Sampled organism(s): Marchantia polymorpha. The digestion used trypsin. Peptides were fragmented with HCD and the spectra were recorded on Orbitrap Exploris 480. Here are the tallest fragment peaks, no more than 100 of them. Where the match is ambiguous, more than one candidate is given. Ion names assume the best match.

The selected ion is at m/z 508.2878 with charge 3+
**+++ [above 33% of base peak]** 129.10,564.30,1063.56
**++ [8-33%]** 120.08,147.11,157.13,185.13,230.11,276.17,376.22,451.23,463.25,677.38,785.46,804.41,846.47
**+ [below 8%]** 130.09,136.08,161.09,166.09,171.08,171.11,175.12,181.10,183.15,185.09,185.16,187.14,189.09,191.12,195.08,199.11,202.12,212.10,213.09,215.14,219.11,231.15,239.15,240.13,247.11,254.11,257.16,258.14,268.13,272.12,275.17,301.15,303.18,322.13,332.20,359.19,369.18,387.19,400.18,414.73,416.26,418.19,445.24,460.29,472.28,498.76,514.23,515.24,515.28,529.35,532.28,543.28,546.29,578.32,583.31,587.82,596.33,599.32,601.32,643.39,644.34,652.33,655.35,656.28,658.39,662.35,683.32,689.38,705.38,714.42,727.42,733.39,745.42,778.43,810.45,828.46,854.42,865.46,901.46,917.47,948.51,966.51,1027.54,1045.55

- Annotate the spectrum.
  147.11 -> y1, 275.17 -> y2, 376.22 -> y3, 463.25 -> y4, 564.30 -> y5, 677.38 -> y6, 778.43 -> y7, 865.46 -> y8, 966.51 -> y9, 1063.56 -> y10, 532.28 -> y10++, 596.33 -> y11++, 705.38 -> y13++, 185.13 -> b2, 332.20 -> b3, 460.29 -> b4, 658.39 -> b6, 745.42 -> b7, 846.47 -> b8, 129.10 -> y1-H2O, 130.09 -> y1-NH3, 257.16 -> y2-H2O, 258.14 -> y2-NH3, 359.19 -> y3-NH3, 445.24 -> y4-H2O, 546.29 -> y5-H2O, 948.51 -> y9-H2O, 1045.55 -> y10-H2O, 587.82 -> y11-NH3++, 727.42 -> b7-H2O, 828.46 -> b8-H2O, 414.73 -> b8-H2O++, 157.13 -> a2, 161.09 -> int. TS-CO, 171.08 -> int. TS-H2O, 171.11 -> int. PT-CO, 181.10 -> int. PT-H2O, 187.14 -> int. TI-CO, 189.09 -> int. TS, 191.12 -> int. AF-CO, 199.11 -> int. PT, 202.12 -> int. TQ-CO, 212.10 -> int. TQ-H2O, 215.14 -> int. TI, 219.11 -> int. AF, 230.11 -> int. TQ, 276.17 -> int. FK, 387.19 -> int. PTST, 418.19 -> int. TSTQ, 120.08 -> imm(F)

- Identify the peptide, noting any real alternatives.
  - IAFKPTSTITSTQK - 99%